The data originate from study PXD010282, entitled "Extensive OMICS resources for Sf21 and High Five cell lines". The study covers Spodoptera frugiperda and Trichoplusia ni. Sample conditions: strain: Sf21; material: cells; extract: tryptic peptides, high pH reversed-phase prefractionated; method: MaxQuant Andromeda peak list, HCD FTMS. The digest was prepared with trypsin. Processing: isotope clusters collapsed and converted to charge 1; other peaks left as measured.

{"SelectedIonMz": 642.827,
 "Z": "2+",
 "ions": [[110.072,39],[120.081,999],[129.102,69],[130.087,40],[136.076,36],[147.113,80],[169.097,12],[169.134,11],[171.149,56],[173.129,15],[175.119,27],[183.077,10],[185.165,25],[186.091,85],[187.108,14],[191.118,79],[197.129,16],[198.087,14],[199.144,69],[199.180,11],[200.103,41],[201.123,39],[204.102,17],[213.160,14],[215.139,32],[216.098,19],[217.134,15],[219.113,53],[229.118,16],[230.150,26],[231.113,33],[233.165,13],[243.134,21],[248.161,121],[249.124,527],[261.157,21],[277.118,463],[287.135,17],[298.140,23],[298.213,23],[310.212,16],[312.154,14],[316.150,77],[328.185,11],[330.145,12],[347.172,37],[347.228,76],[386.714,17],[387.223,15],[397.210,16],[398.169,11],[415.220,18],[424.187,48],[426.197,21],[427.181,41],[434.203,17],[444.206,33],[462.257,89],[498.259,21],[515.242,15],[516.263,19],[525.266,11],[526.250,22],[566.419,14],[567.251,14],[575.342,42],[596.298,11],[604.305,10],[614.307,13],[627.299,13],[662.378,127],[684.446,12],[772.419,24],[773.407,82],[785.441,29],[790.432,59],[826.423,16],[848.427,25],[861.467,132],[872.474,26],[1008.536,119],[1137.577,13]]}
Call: FEFAQSLDVTK
Confidence in the match: 0.99
Runners-up: none found
Intensity explained: 78%
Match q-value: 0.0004
Residues the ladder does not order: none
Fragment annotation: 120.081 is F immonium, 249.124 is a2, 277.118 is b2, 861.467 is y8, 662.378 is y6, 248.161 is y2, 1008.536 is y9, 462.257 is y4, 773.407 is y7-NH3, 147.113 is y1, 191.118 is int. FA-CO, 316.150 is int. SLD, 347.228 is y3, 129.102 is y1-H2O, 790.432 is y7, 219.113 is int. FA, 424.187 is b3, 575.342 is y5, 200.103 is int. AQ, 130.087 is y1-NH3, 201.123 is int. SL, 347.172 is int. FAQ, 444.206 is int. QSLD, 230.150 is y2-H2O, 772.419 is y7-H2O, 298.140 is int. SLD-H2O, 216.098 is int. QS, 415.220 is int. SLDV, 287.135 is int. AQS, 386.714 is y7-H2O²⁺, 434.203 is int. FAQS, 229.118 is int. LD, 173.129 is int. SL-CO, 198.087 is int. QS-H2O, 1137.577 is y10, 328.185 is int. LDV